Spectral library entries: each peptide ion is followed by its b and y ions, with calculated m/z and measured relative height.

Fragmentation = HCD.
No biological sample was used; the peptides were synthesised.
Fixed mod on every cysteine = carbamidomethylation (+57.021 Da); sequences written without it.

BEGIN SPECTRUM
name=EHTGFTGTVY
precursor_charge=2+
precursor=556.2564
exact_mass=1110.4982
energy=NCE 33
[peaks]
930.432 ... 900 b9
831.363 ... 4199 b8
730.315 ... 1700 b7
673.294 ... 1300 b6
572.246 ... 2200 b5
425.178 ... 1300 b4
416.185 ... 200 b8(2+)
368.156 ... 1600 b3
281.150 ... 1400 y2
267.109 ... 100 b2
182.081 ... 10000 y1
END SPECTRUM

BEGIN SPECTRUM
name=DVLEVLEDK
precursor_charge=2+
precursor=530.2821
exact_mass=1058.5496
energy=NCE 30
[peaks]
845.461 ... 10000 y7
732.377 ... 5400 y6
603.335 ... 4399 y5
504.266 ... 2400 y4
457.229 ... 1000 b4
423.234 ... 800 y7(2+)
391.182 ... 1100 y3
328.187 ... 1000 b3
262.140 ... 1500 y2
215.103 ... 5698 b2
147.113 ... 900 y1
END SPECTRUM

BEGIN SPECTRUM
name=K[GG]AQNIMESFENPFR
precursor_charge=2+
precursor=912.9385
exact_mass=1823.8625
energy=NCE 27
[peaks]
1582.732 ... 1000 y13
1511.695 ... 3799 y12
1406.637 ... 700 b11
1383.636 ... 3301 y11
1292.594 ... 500 b10
1269.593 ... 2800 y10
1163.551 ... 300 b9
1156.509 ... 10000 y9
1025.469 ... 4099 y8
1016.483 ... 400 b8
929.451 ... 1200 b7
896.426 ... 4299 y7
809.394 ... 1200 y6
800.408 ... 1300 b6
756.351 ... 200 y12(2+)
669.368 ... 3999 b5
662.326 ... 1100 y5
556.284 ... 900 b4
533.283 ... 2000 y4
442.241 ... 2700 b3
419.240 ... 3000 y3
314.182 ... 2200 b2
175.119 ... 1200 y1
END SPECTRUM

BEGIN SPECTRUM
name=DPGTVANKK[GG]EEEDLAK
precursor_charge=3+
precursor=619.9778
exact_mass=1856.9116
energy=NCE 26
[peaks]
1075.527 ... 395 y8
871.950 ... 395 y15(2+)
856.410 ... 527 b15(2+)
833.389 ... 1185 y7
823.423 ... 9479 y14(2+)
820.892 ... 132 b14(2+)
794.912 ... 4081 y13(2+)
783.400 ... 132 b8
764.350 ... 658 b13(2+)
744.389 ... 10000 y12(2+)
706.836 ... 395 b12(2+)
704.346 ... 790 y6
694.854 ... 9081 y11(2+)
659.336 ... 2370 y10(2+)
655.305 ... 132 b7
642.315 ... 395 b11(2+)
602.314 ... 1185 y9(2+)
577.794 ... 527 b10(2+)
575.304 ... 395 y5
541.262 ... 658 b6
538.267 ... 658 y8(2+)
513.272 ... 527 b9(2+)
470.225 ... 1053 b5
446.261 ... 263 y4
371.156 ... 2763 b4
331.234 ... 921 y3
270.108 ... 1448 b3
218.150 ... 527 y2
213.087 ... 2106 b2
147.113 ... 790 y1
END SPECTRUM

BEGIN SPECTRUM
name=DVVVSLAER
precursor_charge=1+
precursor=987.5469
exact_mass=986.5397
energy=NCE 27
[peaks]
872.520 ... 10000 y8
813.435 ... 400 b8
773.452 ... 500 y7
684.393 ... 1300 b7
674.383 ... 500 y6
613.356 ... 700 b6
575.315 ... 700 y5
500.271 ... 1801 b5
488.283 ... 800 y4
413.239 ... 1500 b4
375.199 ... 600 y3
314.171 ... 2800 b3
304.162 ... 500 y2
215.103 ... 700 b2
175.119 ... 7100 y1
END SPECTRUM

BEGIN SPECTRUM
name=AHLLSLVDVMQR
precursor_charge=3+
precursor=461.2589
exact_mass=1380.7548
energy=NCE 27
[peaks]
948.551 ... 200 b9
849.483 ... 1700 b8
747.382 ... 1100 y6
734.456 ... 600 b7
648.313 ... 10000 y5
635.388 ... 4399 b6
533.286 ... 3601 y4
522.303 ... 2000 b5
435.271 ... 1200 b4
434.218 ... 5801 y3
374.195 ... 100 y6(2+)
367.732 ... 200 b7(2+)
322.187 ... 1500 b3
303.178 ... 1500 y2
267.147 ... 400 y4(2+)
217.613 ... 200 y3(2+)
209.103 ... 800 b2
175.119 ... 900 y1
END SPECTRUM

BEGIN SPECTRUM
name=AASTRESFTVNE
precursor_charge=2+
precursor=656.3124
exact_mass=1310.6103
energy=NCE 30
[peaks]
1169.543 ... 900 y10
1164.564 ... 1000 b11
1050.521 ... 9302 b10
951.453 ... 6499 b9
850.405 ... 3701 b8
703.337 ... 1000 b7
616.305 ... 600 b6
582.786 ... 300 b11(2+)
487.262 ... 600 b5
476.230 ... 1300 b9(2+)
462.219 ... 700 y4
361.172 ... 900 y3
262.103 ... 10000 y2
230.114 ... 500 b3
148.060 ... 1500 y1
143.081 ... 2000 b2
END SPECTRUM

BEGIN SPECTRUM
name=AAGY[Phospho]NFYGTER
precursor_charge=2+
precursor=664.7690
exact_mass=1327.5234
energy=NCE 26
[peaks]
1257.494 ... 200 y10
1186.456 ... 4500 y9
1129.435 ... 1500 y8
924.329 ... 200 b8
886.405 ... 5298 y7
867.307 ... 800 b7
772.362 ... 4399 y6
704.244 ... 1300 b6
629.250 ... 4099 y10(2+)
625.294 ... 10000 y5
593.732 ... 3899 y9(2+)
557.176 ... 1100 b5
462.231 ... 10000 y4
443.133 ... 2200 b4
405.209 ... 1400 y3
304.162 ... 1300 y2
200.103 ... 1300 b3
175.119 ... 1200 y1
143.081 ... 2300 b2
END SPECTRUM

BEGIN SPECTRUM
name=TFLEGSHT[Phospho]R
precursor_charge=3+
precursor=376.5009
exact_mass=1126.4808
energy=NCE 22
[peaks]
766.288 ... 1700 y6
637.245 ... 4600 y5
580.224 ... 600 y4
513.724 ... 3401 y8(2+)
440.190 ... 10000 y7(2+)
383.648 ... 2100 y6(2+)
319.126 ... 1200 y5(2+)
249.123 ... 3301 b2
175.119 ... 1700 y1
END SPECTRUM

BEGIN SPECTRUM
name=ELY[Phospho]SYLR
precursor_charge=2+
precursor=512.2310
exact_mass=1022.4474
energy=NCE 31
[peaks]
894.412 ... 300 y6
781.328 ... 10000 y5
538.298 ... 8101 y4
451.266 ... 3101 y3
447.710 ... 1899 y6(2+)
288.203 ... 4700 y2
175.119 ... 4600 y1
END SPECTRUM

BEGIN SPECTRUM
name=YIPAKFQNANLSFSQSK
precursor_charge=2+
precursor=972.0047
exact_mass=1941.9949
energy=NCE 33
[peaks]
1666.855 ... 500 y15
1370.670 ... 2800 y12
1223.601 ... 1801 y11
1095.543 ... 2500 y10
981.500 ... 1600 y9
910.463 ... 1600 y8
833.931 ... 10000 y15(2+)
796.420 ... 500 y7
785.405 ... 600 y14(2+)
749.886 ... 2500 y13(2+)
683.336 ... 5498 y6
596.304 ... 500 y5
449.235 ... 2800 y4
362.203 ... 600 y3
277.155 ... 600 b2
234.145 ... 1600 y2
147.113 ... 3799 y1
END SPECTRUM

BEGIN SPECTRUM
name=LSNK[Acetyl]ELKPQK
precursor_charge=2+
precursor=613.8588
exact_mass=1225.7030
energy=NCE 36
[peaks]
1113.626 ... 800 y9
1080.605 ... 600 b9
1026.594 ... 1000 y8
912.551 ... 1200 y7
742.446 ... 2700 y6
727.398 ... 500 b6
614.314 ... 1600 b5
613.403 ... 2000 y5
557.317 ... 1600 y9(2+)
513.801 ... 900 y8(2+)
500.319 ... 2600 y4
485.272 ... 700 b4
456.779 ... 1300 y7(2+)
372.224 ... 10000 y3
315.166 ... 400 b3
275.171 ... 1100 y2
201.123 ... 1100 b2
147.113 ... 2000 y1
END SPECTRUM

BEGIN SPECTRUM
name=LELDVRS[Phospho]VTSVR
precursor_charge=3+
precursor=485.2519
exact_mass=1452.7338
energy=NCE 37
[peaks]
983.503 ... 1300 y8
670.832 ... 1400 y11(2+)
606.311 ... 2400 y10(2+)
561.336 ... 2700 y5
549.769 ... 1801 y9(2+)
492.255 ... 6299 y8(2+)
462.267 ... 2800 y4
442.721 ... 600 y7(2+)
361.219 ... 2400 y3
274.187 ... 1000 y2
243.134 ... 5000 b2
175.119 ... 10000 y1
END SPECTRUM

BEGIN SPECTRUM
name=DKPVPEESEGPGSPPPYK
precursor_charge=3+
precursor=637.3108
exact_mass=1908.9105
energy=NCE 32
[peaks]
1115.537 ... 400 y11
1068.484 ... 1600 b10
1028.505 ... 500 y10
1011.463 ... 1200 b9
899.462 ... 3201 y9
882.420 ... 1000 b8
842.441 ... 3501 y8
795.388 ... 800 b7
745.388 ... 2600 y7
735.841 ... 1500 y14(2+)
688.366 ... 1600 y6
666.346 ... 1000 b6
655.299 ... 100 b13(2+)
601.334 ... 10000 y5
506.235 ... 100 b9(2+)
504.282 ... 3501 y4
450.235 ... 900 y9(2+)
440.250 ... 2300 b4
421.724 ... 5098 y8(2+)
407.229 ... 1500 y3
341.182 ... 100 b3
310.176 ... 400 y2
301.171 ... 1500 y5(2+)
244.129 ... 1100 b2
147.113 ... 1000 y1
END SPECTRUM